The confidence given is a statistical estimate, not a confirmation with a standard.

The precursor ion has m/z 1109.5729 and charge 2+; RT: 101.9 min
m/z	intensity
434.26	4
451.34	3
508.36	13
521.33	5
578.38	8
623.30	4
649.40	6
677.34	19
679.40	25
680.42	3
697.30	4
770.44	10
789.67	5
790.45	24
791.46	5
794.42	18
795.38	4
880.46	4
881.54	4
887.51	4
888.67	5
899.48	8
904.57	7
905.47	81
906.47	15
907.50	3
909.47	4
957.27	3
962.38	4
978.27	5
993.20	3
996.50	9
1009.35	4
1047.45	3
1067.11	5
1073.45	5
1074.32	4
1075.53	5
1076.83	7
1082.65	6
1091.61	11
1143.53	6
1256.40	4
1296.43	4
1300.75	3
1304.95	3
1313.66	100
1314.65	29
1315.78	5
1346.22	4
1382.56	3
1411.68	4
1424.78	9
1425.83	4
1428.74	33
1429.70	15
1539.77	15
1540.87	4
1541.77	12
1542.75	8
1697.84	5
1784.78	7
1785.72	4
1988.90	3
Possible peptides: {"(tmtpro)-ESGVIN(deam)GLFSDDMLFLR": "99%"}
Precursor mass error: +0.0 ppm; Intensity explained: 76%; Bonds covered: 12 of 16; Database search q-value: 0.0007; Source protein: WD repeat-containing protein 47 (WDR47, O94967); Position in protein: 37-53; Taxon: Homo sapiens; Observed mass: 2217.131 Da; Residues the ladder does not order: M13-R17
Marked peaks:
| m/z | ion |
|---|---|
| 434.26 | b1 |
| 521.33 | b2 |
| 578.38 | b3 |
| 649.40 | a4 |
| 677.34 | b4 |
| 679.40 | y5 |
| 680.42 | y5 M+1 |
| 790.45 | b5 |
| 791.46 | b5 M+1 |
| 794.42 | y6 |
| 795.38 | y6 M+1 |
| 887.51 | b6-H2O |
| 905.47 | b6 |
| 906.47 | b6 M+1 |
| 909.47 | y7 |
| 962.38 | b7 |
| 996.50 | y8 |
| 1075.53 | b8 |
| 1143.53 | y9 |
| 1313.66 | y11 |
| 1314.65 | y11 M+1 |
| 1411.68 | y12-NH3 |
| 1424.78 | b11 |
| 1425.83 | b11 M+1 |
| 1428.74 | y12 |
| 1429.70 | y12 M+1 |
| 1539.77 | b12 |
| 1540.87 | b12 M+1 |
| 1541.77 | y13 |
| 1542.75 | y13 M+1 |
| 1697.84 | y15 |
| 1784.78 | y16 |
| 1785.72 | y16 M+1 |

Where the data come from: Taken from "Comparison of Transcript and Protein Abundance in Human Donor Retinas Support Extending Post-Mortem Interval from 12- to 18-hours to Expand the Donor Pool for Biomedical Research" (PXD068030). This sample is of Homo sapiens origin. Sample details: material: retina (macular punch inferior to fovea); mixed in multiplex: post-mortem interval 12 h and 18 h, 7 donors; fraction: high pH fraction 25% acetonitrile. Protein cleavage by trypsin. Tandem mass spectra were obtained on Orbitrap Eclipse by means of CID fragmentation. Expect fragment mass errors of up to 0.5 m/z.